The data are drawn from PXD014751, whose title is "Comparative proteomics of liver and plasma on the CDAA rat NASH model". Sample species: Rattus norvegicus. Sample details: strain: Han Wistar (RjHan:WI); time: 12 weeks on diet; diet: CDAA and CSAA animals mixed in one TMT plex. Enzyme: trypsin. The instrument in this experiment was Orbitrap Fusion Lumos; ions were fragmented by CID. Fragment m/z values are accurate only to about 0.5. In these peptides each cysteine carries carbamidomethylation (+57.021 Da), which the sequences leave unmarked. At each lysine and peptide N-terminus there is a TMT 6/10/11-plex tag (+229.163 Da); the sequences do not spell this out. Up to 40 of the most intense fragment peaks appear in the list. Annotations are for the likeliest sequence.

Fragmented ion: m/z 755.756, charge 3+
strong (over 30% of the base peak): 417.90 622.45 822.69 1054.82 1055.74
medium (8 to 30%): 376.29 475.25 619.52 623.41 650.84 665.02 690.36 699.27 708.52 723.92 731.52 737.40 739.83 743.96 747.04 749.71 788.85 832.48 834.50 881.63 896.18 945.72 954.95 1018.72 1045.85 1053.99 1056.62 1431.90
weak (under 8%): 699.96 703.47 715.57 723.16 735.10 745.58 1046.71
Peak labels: b14^2 = 822.69, y3 = 622.45, b5^2 = 417.90, y4 = 737.40, b16^2 = 945.72, b15^2 = 896.18, b12^2 = 708.52, y1 = 376.29, b7 or y7-18 = 1018.72, b11^2 = 665.02, y3 isotope = 623.41, y2 = 475.25, y5-18 = 832.48, y12 = 1431.90, b5 = 834.50
Interpretation: GYIRDPSGGPVSLDFVK
Confidence: 0.99
Calculated mass: 2264.2571 Da | Share of listed intensity explained: 49% | Species: Rattus norvegicus | Termini: one end was not made by the enzyme